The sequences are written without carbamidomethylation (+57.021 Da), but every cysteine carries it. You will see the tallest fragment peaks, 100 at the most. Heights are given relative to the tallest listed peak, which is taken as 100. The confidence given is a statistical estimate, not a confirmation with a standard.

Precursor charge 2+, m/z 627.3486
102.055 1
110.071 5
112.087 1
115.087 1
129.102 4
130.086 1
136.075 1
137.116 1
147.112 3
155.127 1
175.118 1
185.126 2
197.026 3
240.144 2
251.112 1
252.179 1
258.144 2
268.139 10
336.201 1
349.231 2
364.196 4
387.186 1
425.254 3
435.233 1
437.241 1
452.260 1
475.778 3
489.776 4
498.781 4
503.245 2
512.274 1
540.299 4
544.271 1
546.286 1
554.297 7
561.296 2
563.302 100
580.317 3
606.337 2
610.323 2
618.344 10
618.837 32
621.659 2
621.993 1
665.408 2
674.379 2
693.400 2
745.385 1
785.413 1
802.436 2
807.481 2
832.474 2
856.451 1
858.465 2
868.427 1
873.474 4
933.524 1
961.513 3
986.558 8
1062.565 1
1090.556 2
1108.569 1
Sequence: [Gln->pyro-Glu]-QRLAQIREEK [0.99]
Mods: cyclisation to pyroglutamate on the N-terminus
Molecular formula: C53H92N18O17
Matched intensity: 45%
Order taken from the database: Q1-R2
Marked peaks: 147.112 [y(1)]; 561.296 [y(4)]; 674.379 [y(5)]; 802.436 [y(6)]; 873.474 [y(7)]; 437.241 [y(7)^2]; 986.558 [y(8)]; 268.139 [b(2)]; 452.260 [b(4)]; 580.317 [b(5)]; 693.400 [b(6)]; 425.254 [b(7)^2]; 489.776 [b(8)^2]; 554.297 [b(9)^2]; 129.102 [y(1)-H2O]; 130.086 [y(1)-NH3]; 258.144 [y(2)-H2O]; 387.186 [y(3)-H2O]; 544.271 [y(4)-NH3]; 785.413 [y(6)-NH3]; 856.451 [y(7)-NH3]; 251.112 [b(2)-NH3]; 364.196 [b(3)-NH3]; 435.233 [b(4)-NH3]; 832.474 [b(7)-NH3]; 961.513 [b(8)-NH3]; 1090.556 [b(9)-NH3]; 240.144 [a(2)]; 665.408 [a(6)]; 618.344 [precursor-H2O^2]; 618.837 [precursor-NH3^2]; 185.126 [LA internal]; 102.055 [imm. E]; 112.087 [imm. R-NH3]

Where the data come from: The specimen is from Homo sapiens. Sample conditions: strain: HEK293; material: cells; extract: total proteome; method: SILAC labelling; fraction: 10. Enzyme: trypsin. Method used for fragmentation: HCD.